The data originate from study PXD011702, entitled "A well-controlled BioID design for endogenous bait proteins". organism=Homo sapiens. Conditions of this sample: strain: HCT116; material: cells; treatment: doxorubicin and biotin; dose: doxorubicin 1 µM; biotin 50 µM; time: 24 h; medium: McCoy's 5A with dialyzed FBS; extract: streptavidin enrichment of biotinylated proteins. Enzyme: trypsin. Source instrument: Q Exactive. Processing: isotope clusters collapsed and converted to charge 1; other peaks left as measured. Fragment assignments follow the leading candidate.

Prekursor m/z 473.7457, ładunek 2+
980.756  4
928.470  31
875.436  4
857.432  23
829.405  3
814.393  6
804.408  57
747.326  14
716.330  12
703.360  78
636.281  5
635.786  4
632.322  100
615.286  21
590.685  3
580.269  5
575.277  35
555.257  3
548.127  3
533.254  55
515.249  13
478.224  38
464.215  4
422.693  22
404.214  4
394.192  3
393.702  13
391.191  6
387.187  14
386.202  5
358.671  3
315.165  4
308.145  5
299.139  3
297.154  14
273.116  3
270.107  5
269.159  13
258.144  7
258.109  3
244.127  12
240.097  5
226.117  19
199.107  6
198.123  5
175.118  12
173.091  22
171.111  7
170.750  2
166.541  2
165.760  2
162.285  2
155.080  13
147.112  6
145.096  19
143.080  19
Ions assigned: {"147.112": "y1", "404.214": "y3", "533.254": "y4", "632.322": "y5", "703.360": "y6", "804.408": "y7", "875.436": "y8", "143.080": "b2", "244.127": "b3", "315.165": "b4", "258.144": "y2-H2O", "386.202": "y3-H2O", "387.187": "y3-NH3", "515.249": "y4-H2O", "615.286": "y5-NH3", "393.702": "y7-H2O++", "394.192": "y7-NH3++", "857.432": "y8-H2O", "226.117": "b3-H2O", "297.154": "b4-H2O", "145.096": "internal-AT-CO", "155.080": "internal-AT-H2O", "171.111": "internal-AV", "173.091": "internal-AT", "240.097": "internal-EQ-H2O", "258.109": "internal-EQ"}
Possible identities:
1. AATAVEQEK | confident, 99%
PTMs: none | Monoisotopic mass: 945.4767 Da | Error: +0.1 ppm | Bonds covered: 7 of 8 | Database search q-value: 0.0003 | Protein: BAG family molecular chaperone regulator 2 (BAG2, O95816) | Taxon: Homo sapiens | Residues whose order the peaks leave open: Q7-E8